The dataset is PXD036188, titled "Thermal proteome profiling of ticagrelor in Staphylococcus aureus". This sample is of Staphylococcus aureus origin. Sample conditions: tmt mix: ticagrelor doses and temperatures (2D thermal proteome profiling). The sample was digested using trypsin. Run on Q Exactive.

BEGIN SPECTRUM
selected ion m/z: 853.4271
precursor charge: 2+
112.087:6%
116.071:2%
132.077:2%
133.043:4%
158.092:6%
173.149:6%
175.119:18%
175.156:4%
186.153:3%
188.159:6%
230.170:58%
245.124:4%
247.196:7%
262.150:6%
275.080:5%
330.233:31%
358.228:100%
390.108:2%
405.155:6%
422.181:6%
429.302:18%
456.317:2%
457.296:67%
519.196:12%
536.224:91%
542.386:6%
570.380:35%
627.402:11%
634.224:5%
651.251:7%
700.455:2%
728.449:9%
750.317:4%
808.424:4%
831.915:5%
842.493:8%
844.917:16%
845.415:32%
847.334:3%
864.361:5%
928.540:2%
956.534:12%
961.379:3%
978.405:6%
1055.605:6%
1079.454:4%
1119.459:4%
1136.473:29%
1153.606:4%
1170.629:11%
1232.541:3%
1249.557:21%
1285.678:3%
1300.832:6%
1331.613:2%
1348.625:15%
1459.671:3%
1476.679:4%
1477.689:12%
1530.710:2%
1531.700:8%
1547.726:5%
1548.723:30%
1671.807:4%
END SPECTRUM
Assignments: y1 +R 175.119; y2 +S 262.150; y3 +C(+57.02) 422.181; y4 +N 536.224; y5 +D 651.251; y6 +V 750.317; y7 +N 864.361; y8 +N 978.405; y9 +T 1079.454; y10 +G 1136.473; y11 +I 1249.557; y12 +V 1348.625; b1 +(+229.16)-Q 358.228; b2 +V 457.296; b3 +I 570.380; b4 +G 627.402; b5 +T 728.449; b6 +N 842.493; b7 +N 956.534; b8 +V 1055.605; b9 +D 1170.629; y1-NH3 158.092; y2-NH3 245.124; y3-NH3 405.155; y4-NH3 519.196; y5-NH3 634.224; y7-NH3 847.334; y8-NH3 961.379; y11-NH3 1232.541; b9-NH3 1153.606; a1 330.233; a2 429.302; a3 542.386; a5 700.455; a7 928.540; p-NH3++ 844.917; NC(+57.02) internal 275.080; DNC(+57.02) internal 390.108; imm R-NH3 112.087; imm C(cam) 133.043; tag ion 230.170; p-NH3++ iso1 845.415
Proposed sequence: (+229.16)-QVIGTNNVDNC(+57.02)SR 0.99
Modifications: a TMT 6/10/11-plex tag on the N-terminus and carbamidomethylation on C11
Formula: C65[13C]4H117N22[15N]O25S
Intensity explained: 85%
Bonds covered: 12 of 12
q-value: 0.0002
Species: Staphylococcus aureus
Observed mass: 1704.840 Da
Order not fixed by the main ion series: none